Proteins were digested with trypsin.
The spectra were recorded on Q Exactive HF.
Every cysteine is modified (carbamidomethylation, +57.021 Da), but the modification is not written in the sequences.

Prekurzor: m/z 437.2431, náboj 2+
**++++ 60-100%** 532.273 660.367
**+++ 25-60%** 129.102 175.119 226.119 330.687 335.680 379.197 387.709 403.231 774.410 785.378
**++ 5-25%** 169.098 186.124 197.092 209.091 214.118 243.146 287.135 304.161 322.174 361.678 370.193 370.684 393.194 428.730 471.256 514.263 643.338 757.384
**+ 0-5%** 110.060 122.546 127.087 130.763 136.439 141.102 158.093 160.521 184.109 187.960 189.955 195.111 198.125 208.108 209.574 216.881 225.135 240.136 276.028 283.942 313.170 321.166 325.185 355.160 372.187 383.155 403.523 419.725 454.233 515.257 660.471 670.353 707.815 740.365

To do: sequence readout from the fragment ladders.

With a charge of 2+, the precursor at m/z 437.2431 amounts to 872.472 Da as a neutral molecule.

The y ions, taken from the C-terminus, build up from water plus a proton (19.018):
y1 175.119: +156.101 = R
y2 304.161: +129.042 = E
y3 403.231: +99.070 = V
y4 532.273: +129.042 = E
y5 660.367: +128.094 = K
y6 774.410: +114.043 = N
From: last y ion; to: whole peptide (MH+); difference: 99.07 = V

b-ion series, N-terminus onward, starting at 1.007 (a proton):
b2 214.118: +213.111 = a gap, perhaps G + R, or N + V
b4 471.256: +257.138 = a gap, perhaps E + K, or R + T
Step from the final b ion to the whole peptide (MH+ - H2O): 384.21 = residues left unassigned

Record: peptide VNKEVER, matched; mass 872.472 Da, calculated.

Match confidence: 99%
Annotated peaks:
mz,ion
532.273,y4
660.367,y5
403.231,y3
387.709,y6^2
175.119,y1
774.410,y6
330.687,y5^2
379.197,y6-NH3^2
428.730,prec-NH3^2
322.174,y5-NH3^2
197.092,b2-NH3
214.118,b2
757.384,y6-NH3
514.263,y4-H2O
243.146,NK internal
304.161,y2
186.124,a2
643.338,y5-NH3
287.135,y2-NH3
471.256,b4
454.233,b4-NH3
325.185,b3-NH3
158.093,y1-NH3
372.187,NKE internal